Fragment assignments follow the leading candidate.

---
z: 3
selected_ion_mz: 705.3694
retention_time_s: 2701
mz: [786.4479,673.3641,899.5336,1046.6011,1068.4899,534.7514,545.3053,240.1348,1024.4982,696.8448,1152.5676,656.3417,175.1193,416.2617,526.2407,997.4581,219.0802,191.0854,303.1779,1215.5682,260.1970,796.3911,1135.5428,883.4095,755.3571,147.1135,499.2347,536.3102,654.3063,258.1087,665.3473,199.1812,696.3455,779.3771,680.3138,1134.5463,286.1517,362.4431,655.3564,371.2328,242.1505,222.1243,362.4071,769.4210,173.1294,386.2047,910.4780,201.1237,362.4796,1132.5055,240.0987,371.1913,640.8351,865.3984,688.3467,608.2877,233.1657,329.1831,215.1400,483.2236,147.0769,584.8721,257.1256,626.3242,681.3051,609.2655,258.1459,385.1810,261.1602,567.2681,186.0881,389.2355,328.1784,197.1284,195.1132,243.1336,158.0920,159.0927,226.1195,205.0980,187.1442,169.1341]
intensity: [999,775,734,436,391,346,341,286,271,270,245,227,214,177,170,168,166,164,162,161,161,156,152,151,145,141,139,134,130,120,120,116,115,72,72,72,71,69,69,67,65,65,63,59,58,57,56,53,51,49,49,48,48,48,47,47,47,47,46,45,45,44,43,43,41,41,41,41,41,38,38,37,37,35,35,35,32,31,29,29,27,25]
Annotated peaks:
| m/z | ion |
|---|---|
| 158.0920 | y1-NH3 |
| 175.1193 | y1 |
| 186.0881 | int. NA |
| 191.0854 | a2 |
| 215.1400 | int. EI-CO |
| 219.0802 | b2 |
| 233.1657 | int. FL-CO |
| 240.0987 | int. QE-H2O |
| 242.1505 | int. LQ |
| 243.1336 | int. EI |
| 258.1087 | int. QE |
| 261.1602 | int. FL |
| 286.1517 | y2-NH3 |
| 303.1779 | y2 |
| 328.1784 | y5-H2O++ |
| 371.1913 | int. LQE |
| 416.2617 | y3 |
| 499.2347 | b9++ |
| 526.2407 | b5 |
| 534.7514 | b10++ |
| 545.3053 | y4 |
| 608.2877 | b11++ |
| 654.3063 | b6 |
| 655.3564 | y5-H2O |
| 656.3417 | y5-NH3 |
| 673.3641 | y5 |
| 755.3571 | b7 |
| 769.4210 | y6-NH3 |
| 786.4479 | y6 |
| 865.3984 | b8-H2O |
| 883.4095 | b8 |
| 899.5336 | y7 |
| 997.4581 | b9 |
| 1046.6011 | y8 |
| 1068.4899 | b10 |
| 1215.5682 | b11 |
ID: SMVAHQTQNAFLLQEIQR
Confidence: almost certain
Not ruled out: none
Formula: C91H148N28O28S; Calculated monoisotopic mass: 2113.0739 Da; Precursor error: +5.9 ppm; Backbone bonds with an ion: 14 of 17; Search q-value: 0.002; Species: Dictyostelium discoideum; Cleavage: one end was not made by the enzyme; Stretches of unproven order: S1-M2, V3-H5

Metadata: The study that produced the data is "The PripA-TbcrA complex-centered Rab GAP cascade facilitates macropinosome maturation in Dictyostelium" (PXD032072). Organism(s): Dictyostelium discoideum. The study identifies the PripA-TbcrA complex acting as a Rab GAP cascade during macropinosome maturation in Dictyostelium. Proteins bound to PripA-GFP were pulled down with anti-GFP beads, separated by SDS-PAGE, and each lane was cut into three slices for LC-MS/MS. Anti-GFP immunoprecipitation from cell lysates, SDS-PAGE, lane cut into three slices, in-gel trypsin digestion; Easy-nLC1000 C18 120 min gradient, Q Exactive top-15 DDA HCD. Enzyme: trypsin. The mass spectrometer used was Q Exactive, with HCD as the fragmentation method.